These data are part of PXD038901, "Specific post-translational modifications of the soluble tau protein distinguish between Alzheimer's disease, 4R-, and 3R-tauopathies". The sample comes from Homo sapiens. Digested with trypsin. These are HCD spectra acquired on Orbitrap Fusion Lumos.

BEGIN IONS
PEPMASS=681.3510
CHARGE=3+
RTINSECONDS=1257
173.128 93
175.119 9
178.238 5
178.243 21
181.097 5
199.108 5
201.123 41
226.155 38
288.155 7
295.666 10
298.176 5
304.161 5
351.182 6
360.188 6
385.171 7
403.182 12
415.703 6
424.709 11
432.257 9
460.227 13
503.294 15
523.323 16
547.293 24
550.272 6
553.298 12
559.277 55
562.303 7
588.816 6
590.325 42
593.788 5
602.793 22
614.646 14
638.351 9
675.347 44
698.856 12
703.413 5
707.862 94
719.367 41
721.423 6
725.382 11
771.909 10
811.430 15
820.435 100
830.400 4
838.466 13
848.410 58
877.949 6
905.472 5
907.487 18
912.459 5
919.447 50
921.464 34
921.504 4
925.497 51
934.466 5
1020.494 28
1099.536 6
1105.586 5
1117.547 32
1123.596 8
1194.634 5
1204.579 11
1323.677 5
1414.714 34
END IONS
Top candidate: SLSDPKPLSPTAEESAKER 99%
Modified residues: none
Formula: C86H144N24O33
Calculated mass: 2041.0328 Da
Share of listed intensity explained: 94%
Cleavages seen: 17 of 18
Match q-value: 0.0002
From protein: Protein bassoon (BSN, Q9UPA5)
Protein's organism: Homo sapiens
Fragment assignments: 173.128: a2 | 175.119: y1 | 181.097: internal PT-H2O | 199.108: internal PT | 201.123: b2 | 226.155: internal PK | 288.155: b3 | 295.666: y5++ | 298.176: internal PLS | 304.161: y2 | 351.182: y6-H2O++ | 360.188: y6++ | 385.171: b4-H2O | 403.182: b4 | 415.703: y7-H2O++ | 424.709: y7++ | 432.257: y3 | 460.227: y8++ | 503.294: y4 | 523.323: internal PKPLS | 550.272: y10-H2O++ | 553.298: b11-H2O++ | 559.277: y10++ | 562.303: b11++ | 588.816: b12-H2O++ | 590.325: y5 | 593.788: y11-H2O++ | 602.793: y11++ | 614.646: y17+++ | 675.347: parent-H2O+++ | 698.856: y13-H2O++ | 707.862: y13++ | 719.367: y6 | 725.382: b7 | 771.909: y14++ | 811.430: y15-H2O++ | 820.435: y15++ | 830.400: y7-H2O | 838.466: b8 | 848.410: y7 | 877.949: y16++ | 907.487: b9-H2O | 912.459: y17-H2O++ | 919.447: y8 | 921.464: y17++ | 925.497: b9 | 934.466: b18++ | 1020.494: y9 | 1099.536: y10-H2O | 1105.586: b11-H2O | 1117.547: y10 | 1123.596: b11 | 1194.634: b12 | 1204.579: y11 | 1323.677: b13 | 1414.714: y13